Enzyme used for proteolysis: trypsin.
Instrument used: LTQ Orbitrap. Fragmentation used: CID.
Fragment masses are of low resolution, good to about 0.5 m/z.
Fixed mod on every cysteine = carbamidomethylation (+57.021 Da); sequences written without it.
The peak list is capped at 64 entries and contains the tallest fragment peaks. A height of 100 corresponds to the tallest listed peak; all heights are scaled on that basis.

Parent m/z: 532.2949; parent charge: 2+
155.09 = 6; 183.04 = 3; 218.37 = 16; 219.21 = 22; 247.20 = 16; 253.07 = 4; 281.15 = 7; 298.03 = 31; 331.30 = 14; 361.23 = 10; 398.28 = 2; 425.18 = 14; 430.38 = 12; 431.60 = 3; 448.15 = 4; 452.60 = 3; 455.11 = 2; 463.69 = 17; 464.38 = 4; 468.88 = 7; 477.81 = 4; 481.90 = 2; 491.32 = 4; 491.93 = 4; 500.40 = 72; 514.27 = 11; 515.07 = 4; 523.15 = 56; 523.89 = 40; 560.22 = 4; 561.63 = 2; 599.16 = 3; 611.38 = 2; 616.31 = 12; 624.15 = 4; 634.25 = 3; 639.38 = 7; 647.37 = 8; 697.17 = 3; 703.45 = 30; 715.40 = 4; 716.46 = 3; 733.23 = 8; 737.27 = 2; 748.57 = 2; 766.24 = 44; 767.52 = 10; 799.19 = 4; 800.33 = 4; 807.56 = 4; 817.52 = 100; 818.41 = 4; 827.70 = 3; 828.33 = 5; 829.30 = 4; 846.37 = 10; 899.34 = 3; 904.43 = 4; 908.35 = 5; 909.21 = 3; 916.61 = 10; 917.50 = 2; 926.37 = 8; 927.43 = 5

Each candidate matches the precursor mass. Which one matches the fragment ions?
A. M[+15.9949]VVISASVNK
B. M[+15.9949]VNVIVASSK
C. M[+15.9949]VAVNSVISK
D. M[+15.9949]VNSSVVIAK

Best fit: D

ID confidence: 99%
Identified fragments: 218.37 y2, 331.30 y3, 430.38 y4, 703.45 y7, 817.52 y8, 916.61 y9, 247.20 b2, 361.23 b3, 448.15 b4, 634.25 b6, 846.37 b8, 917.50 b9, 616.31 b6-H2O, 715.40 b7-H2O, 219.21 a2, 523.15 parent-H2O++, 818.41 y8 isotope